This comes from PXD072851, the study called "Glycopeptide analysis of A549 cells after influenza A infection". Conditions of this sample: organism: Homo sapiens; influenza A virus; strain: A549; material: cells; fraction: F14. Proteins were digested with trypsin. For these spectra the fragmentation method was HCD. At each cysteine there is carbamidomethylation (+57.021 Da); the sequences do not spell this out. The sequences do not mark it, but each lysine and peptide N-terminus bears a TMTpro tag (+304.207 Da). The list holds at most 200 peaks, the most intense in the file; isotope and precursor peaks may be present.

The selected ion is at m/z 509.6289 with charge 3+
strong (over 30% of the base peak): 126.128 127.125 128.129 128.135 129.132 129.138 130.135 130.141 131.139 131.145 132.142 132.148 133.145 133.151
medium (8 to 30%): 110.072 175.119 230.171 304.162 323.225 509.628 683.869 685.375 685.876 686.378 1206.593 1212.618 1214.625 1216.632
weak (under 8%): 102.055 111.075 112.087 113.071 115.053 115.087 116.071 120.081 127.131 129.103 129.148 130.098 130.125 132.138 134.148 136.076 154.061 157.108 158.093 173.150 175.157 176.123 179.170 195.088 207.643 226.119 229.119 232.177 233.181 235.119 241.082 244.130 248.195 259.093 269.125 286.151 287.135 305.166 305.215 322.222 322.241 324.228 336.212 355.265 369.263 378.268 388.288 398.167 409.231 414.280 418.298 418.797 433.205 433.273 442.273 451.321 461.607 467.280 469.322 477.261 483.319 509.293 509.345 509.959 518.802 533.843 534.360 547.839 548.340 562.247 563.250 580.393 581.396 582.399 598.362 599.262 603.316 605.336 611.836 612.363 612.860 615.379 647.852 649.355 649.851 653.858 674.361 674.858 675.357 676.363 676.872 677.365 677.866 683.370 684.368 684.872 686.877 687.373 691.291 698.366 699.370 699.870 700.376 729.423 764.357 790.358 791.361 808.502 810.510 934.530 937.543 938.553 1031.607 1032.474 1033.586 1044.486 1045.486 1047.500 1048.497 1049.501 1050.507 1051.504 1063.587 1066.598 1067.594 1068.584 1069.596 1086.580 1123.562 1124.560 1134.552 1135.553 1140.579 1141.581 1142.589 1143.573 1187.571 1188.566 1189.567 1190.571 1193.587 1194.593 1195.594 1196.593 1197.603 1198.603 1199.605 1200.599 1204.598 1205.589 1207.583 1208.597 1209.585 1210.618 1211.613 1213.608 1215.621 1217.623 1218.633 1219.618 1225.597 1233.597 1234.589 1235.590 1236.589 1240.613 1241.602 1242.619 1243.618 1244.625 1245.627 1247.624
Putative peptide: KVEEEER (confident, 99%)
Neutral mass: 1525.865 Da
Ions assigned: 175.119: y1, 304.162: y2, 433.205: y3, 562.247: y4, 691.291: y5, 790.358: y6, 369.263: b1^2, 418.797: b2^2, 483.319: b3^2, 547.839: b4^2, 612.363: b5^2, 157.108: y1-H2O, 158.093: y1-NH3, 286.151: y2-H2O, 287.135: y2-NH3, 509.628: precursor^3, 102.055: imm(E), 112.087: imm(R-NH3), 305.215: whole tag, 126.128: reporter, 127.125: reporter, 127.131: reporter, 128.129: reporter, 128.135: reporter, 129.132: reporter, 129.138: reporter, 130.135: reporter, 130.141: reporter, 131.139: reporter, 131.145: reporter, 132.138: reporter, 132.142: reporter, 132.148: reporter, 133.145: reporter, 133.151: reporter, 134.148: reporter, 176.123: y1 iso1, 305.166: y2 iso1, 509.959: precursor^3 iso1, 548.340: b4^2 iso1, 563.250: y4 iso1, 612.860: b5^2 iso1, 791.361: y6 iso1